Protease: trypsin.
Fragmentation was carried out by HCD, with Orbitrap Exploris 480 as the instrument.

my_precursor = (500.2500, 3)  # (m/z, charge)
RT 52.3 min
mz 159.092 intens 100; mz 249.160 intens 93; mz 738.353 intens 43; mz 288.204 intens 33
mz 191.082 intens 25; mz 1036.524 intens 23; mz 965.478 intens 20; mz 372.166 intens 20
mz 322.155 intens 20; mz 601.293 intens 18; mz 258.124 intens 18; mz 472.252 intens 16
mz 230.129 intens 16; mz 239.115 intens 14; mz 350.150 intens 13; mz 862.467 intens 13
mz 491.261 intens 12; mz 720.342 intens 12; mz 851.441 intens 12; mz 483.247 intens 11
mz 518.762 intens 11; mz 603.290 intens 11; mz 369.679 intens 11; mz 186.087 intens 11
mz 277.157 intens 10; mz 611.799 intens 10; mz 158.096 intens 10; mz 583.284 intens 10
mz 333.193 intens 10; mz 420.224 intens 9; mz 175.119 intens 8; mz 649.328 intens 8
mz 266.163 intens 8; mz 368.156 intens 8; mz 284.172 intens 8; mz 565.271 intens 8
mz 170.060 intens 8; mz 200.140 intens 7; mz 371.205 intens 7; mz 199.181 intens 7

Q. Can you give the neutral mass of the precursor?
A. Result 1497.728 Da; calc: (m/z − 1.00728) × 3.

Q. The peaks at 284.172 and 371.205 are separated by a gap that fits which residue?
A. Here the gap is 87.033, a match for serine (S) with its residue mass of 87.032.

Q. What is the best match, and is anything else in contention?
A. {"LYWANIHETSHK": 0.90}

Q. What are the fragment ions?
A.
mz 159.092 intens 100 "imm W"; mz 249.160 intens 93 "a2"; mz 738.353 intens 43 "y6"; mz 288.204 intens 33 "none"
mz 191.082 intens 25 "none"; mz 1036.524 intens 23 "y9"; mz 965.478 intens 20 "y8"; mz 372.166 intens 20 "internal WAN"
mz 322.155 intens 20 "internal YW-CO"; mz 601.293 intens 18 "y5"; mz 258.124 intens 18 "internal WA"; mz 472.252 intens 16 "y4"
mz 230.129 intens 16 "internal WA-CO"; mz 239.115 intens 14 "none"; mz 350.150 intens 13 "internal YW"; mz 862.467 intens 13 "none"
mz 491.261 intens 12 "none"; mz 720.342 intens 12 "y6-H2O"; mz 851.441 intens 12 "y7"; mz 483.247 intens 11 "y8²⁺"
mz 518.762 intens 11 "y9²⁺"; mz 603.290 intens 11 "y10-NH3²⁺"; mz 369.679 intens 11 "y6²⁺"; mz 186.087 intens 11 "internal AN"
mz 277.157 intens 10 "b2"; mz 611.799 intens 10 "y10²⁺"; mz 158.096 intens 10 "none"; mz 583.284 intens 10 "y5-H2O"
mz 333.193 intens 10 "none"; mz 420.224 intens 9 "none"; mz 175.119 intens 8 "none"; mz 649.328 intens 8 "none"
mz 266.163 intens 8 "y2-H2O"; mz 368.156 intens 8 "internal HET"; mz 284.172 intens 8 "y2"; mz 565.271 intens 8 "none"
mz 170.060 intens 8 "none"; mz 200.140 intens 7 "none"; mz 371.205 intens 7 "y3"; mz 199.181 intens 7 "none"

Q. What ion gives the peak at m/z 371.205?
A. The peak at m/z 371.205 is y3: the last 3 residues (SHK), charge 1+.

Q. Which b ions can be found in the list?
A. b2.

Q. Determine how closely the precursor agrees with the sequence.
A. The deviation from the calculated m/z of 500.2528 is -5.5 ppm.

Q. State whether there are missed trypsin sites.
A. No missed sites.